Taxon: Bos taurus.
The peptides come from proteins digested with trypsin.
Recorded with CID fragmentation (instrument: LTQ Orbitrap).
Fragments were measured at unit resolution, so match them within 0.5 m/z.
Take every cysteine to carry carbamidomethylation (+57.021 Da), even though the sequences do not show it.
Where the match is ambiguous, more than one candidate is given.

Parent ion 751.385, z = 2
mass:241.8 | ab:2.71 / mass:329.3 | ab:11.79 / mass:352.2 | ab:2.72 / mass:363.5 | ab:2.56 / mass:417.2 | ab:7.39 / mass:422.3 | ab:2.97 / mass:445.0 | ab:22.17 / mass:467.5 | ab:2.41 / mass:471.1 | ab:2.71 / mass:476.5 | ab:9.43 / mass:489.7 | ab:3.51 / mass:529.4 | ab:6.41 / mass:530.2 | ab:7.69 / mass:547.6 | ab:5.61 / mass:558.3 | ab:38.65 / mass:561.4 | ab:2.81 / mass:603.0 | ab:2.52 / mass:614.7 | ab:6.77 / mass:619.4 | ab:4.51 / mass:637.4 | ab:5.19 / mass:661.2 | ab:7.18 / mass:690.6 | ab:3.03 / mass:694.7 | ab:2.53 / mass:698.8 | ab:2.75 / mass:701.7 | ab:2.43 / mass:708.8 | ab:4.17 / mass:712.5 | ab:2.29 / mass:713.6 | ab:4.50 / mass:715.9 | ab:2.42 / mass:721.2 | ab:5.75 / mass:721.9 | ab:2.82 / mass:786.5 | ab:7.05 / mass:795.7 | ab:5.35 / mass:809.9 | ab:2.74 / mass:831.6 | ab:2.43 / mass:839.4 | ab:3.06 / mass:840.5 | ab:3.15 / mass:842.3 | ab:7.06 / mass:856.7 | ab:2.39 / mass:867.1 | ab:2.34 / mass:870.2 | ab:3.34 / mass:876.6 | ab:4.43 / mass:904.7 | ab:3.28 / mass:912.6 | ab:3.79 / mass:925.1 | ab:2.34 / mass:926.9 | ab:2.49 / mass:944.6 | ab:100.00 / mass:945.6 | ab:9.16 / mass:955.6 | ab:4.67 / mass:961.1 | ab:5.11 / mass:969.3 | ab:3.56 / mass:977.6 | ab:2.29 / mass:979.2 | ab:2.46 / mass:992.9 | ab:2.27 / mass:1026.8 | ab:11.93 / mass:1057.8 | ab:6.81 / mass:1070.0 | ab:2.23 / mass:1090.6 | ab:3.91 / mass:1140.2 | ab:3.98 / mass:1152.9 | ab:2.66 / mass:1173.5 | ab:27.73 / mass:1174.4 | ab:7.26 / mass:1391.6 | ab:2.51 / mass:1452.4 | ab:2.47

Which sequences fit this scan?
[Gln->pyro-Glu]-QYGIIPWNAFPGR [99%]

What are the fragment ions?
y3+ 329.3
y4+ 476.5
y5+ 547.6
y8+ 944.6
y9+ 1057.8
b4+ 445.0
b5+ 558.3
b8+ 955.6
b9+ 1026.8
b10+ 1173.5
b6-H2O+ 637.4
a4+ 417.2
y8+ 13C 945.6
b10+ 13C 1174.4

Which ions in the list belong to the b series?
b4, b5, b8, b9 and b10.

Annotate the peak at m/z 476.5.
What appears at m/z 476.5 is y4+, namely the last 4 residues (FPGR), charge 1+.

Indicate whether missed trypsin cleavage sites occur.
No, none.

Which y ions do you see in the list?
y3, y4, y5, y8 and y9.